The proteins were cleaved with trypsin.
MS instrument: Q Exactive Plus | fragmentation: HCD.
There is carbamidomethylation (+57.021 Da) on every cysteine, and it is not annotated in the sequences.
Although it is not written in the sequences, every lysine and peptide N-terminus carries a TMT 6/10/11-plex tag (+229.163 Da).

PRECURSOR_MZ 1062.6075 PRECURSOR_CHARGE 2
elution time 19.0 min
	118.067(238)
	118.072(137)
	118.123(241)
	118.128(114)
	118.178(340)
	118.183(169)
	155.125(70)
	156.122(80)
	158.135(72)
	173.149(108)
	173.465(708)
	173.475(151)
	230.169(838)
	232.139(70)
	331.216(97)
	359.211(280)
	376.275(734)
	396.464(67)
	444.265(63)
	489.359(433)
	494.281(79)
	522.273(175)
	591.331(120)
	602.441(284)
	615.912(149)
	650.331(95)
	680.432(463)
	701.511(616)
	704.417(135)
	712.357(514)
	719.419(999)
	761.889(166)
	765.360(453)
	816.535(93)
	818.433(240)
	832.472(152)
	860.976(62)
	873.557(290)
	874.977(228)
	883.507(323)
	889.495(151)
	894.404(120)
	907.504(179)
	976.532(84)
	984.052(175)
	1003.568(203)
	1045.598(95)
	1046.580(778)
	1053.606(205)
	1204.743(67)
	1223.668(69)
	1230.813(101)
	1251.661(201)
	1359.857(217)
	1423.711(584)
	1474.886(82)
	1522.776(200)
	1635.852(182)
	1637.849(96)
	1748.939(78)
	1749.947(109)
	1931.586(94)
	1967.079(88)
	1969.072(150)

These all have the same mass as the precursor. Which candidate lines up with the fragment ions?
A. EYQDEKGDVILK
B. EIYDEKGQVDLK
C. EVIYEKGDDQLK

A, peptide EYQDEKGDVILK.

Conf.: near certain
Fragment assignments:
- intact tag, 230.169
- a1, 331.216
- b1, 359.211
- y1, 376.275
- y2, 489.359
- a2, 494.281
- b2, 522.273
- y3, 602.441
- y7²⁺, 615.912
- b3, 650.331
- y8²⁺, 680.432
- y4, 701.511
- b8²⁺, 712.357
- b9²⁺, 761.889
- b4, 765.360
- y5, 816.535
- b10²⁺, 818.433
- y6, 873.557
- b11²⁺, 874.977
- y11²⁺, 883.507
- b5, 894.404
- precursor-H2O²⁺, 1053.606
- a6, 1223.668
- y7, 1230.813
- b6, 1251.661
- y8, 1359.857
- b8, 1423.711
- y9, 1474.886
- b9, 1522.776
- b10, 1635.852
- b11, 1748.939
- b11 iso1, 1749.947